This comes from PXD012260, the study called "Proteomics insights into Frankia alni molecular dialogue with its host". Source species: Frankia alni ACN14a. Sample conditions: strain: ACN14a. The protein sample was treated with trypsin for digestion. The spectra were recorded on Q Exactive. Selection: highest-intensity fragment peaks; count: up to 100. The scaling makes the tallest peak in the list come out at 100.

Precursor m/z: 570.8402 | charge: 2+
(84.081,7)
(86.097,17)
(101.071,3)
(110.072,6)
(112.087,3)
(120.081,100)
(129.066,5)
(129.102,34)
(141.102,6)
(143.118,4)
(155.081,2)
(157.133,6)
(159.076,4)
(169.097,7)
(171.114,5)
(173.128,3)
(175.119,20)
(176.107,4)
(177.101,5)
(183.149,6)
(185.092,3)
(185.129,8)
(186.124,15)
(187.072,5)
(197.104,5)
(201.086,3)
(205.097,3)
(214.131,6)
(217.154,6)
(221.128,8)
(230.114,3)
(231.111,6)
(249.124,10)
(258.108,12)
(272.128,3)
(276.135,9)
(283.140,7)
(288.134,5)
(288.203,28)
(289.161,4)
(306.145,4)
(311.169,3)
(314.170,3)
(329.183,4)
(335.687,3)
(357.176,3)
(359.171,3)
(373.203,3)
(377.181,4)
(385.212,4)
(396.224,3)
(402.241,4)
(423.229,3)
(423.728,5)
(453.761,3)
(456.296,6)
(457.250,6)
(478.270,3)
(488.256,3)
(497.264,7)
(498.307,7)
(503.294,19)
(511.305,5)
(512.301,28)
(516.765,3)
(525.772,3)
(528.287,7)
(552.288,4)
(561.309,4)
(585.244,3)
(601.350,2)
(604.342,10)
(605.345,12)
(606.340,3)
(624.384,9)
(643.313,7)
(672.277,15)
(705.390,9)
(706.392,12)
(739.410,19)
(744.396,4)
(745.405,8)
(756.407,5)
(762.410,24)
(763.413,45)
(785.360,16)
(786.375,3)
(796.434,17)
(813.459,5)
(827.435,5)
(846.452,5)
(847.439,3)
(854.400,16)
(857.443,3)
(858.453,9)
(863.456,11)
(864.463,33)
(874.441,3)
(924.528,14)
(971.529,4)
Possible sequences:
#1 GRPTVLDGKVV, probability 0.99
Modified residues: none; Chemical formula: C50H89N15O15; Theoretical neutral mass: 1139.6663 Da; Cleavages seen: 7 of 10; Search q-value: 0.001; Source protein: Dihydroorotase (pyrC, Q0RF78); Location: 426-436; Neutral mass: 1139.666 Da; Order not fixed by the main ion series: G1-R2, P3-V5
Peak labels:
immonium K-NH3: 84.081
immonium L/I: 86.097
immonium R-NH3: 112.087
b2-NH3: 197.104
b2: 214.131
y2: 217.154
b9-H2O++: 453.761
b10-H2O++: 503.294
b5: 511.305
b10++: 512.301
b6: 624.384
b7: 739.410
b8: 796.434
b9: 924.528
Probably co-isolated: AGFTGTTTLNR (2+), giving b2 129.066, y1 175.119, b3 276.135, y2 289.161, b4 377.181, y5 604.342, y6 705.390, y7 762.410, y8 863.456